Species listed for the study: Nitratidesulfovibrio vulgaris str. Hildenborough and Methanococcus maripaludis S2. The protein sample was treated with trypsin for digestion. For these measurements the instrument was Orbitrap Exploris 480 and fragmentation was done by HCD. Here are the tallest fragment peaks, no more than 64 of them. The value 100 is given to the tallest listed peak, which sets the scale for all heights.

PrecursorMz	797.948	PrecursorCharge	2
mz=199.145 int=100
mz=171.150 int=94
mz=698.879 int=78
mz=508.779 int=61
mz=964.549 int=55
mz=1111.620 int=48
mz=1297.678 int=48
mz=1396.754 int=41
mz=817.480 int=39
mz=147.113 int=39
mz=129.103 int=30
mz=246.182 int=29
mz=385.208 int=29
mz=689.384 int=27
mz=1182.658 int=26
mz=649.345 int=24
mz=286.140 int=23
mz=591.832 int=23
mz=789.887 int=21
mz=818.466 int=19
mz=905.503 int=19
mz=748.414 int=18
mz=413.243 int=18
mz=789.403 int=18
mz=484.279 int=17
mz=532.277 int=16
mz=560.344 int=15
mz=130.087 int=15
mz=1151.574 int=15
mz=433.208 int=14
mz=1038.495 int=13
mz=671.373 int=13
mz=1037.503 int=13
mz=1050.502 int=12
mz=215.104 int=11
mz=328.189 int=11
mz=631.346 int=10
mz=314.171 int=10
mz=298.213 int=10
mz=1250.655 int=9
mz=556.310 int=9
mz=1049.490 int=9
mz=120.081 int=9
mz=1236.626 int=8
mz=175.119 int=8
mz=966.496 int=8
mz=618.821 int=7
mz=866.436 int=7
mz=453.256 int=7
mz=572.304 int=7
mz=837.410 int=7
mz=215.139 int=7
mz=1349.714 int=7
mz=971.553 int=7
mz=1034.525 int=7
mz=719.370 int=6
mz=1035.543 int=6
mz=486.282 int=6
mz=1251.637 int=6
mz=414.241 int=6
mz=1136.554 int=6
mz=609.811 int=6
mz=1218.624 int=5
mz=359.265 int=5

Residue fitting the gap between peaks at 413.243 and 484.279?
With a residue mass of 71.037, alanine (A) matches the gap of 71.036.

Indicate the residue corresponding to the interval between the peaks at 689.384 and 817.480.
The spacing of 128.096 matches lysine (K), whose residue mass is 128.095.

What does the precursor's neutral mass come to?
Neutral mass = 2 × (m/z − 1.00728) = 1593.881 Da.

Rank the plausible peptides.
1. VVVDAFFKENSLVK	99%

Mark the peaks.
120.081 -> Imm-F, 129.103 -> y(1)-H2O, 130.087 -> y(1)-NH3, 147.113 -> y(1), 171.150 -> a(2), 199.145 -> b(2), 215.104 -> internal-VD, 246.182 -> y(2), 286.140 -> internal-VDA, 298.213 -> b(3), 314.171 -> internal-VVD, 359.265 -> y(3), 385.208 -> internal-VVDA, 413.243 -> b(4), 433.208 -> internal-VDAF, 484.279 -> b(5), 556.310 -> y(9)²⁺, 560.344 -> y(5), 591.832 -> y(10)²⁺, 609.811 -> b(11)-H2O²⁺, 618.821 -> b(11)²⁺, 631.346 -> b(6), 649.345 -> y(11)²⁺, 671.373 -> y(6)-H2O, 689.384 -> y(6), 698.879 -> y(12)²⁺, 748.414 -> y(13)²⁺, 817.480 -> y(7), 964.549 -> y(8), 1111.620 -> y(9), 1182.658 -> y(10), 1218.624 -> b(11)-H2O, 1236.626 -> b(11), 1297.678 -> y(11), 1349.714 -> b(12), 1396.754 -> y(12)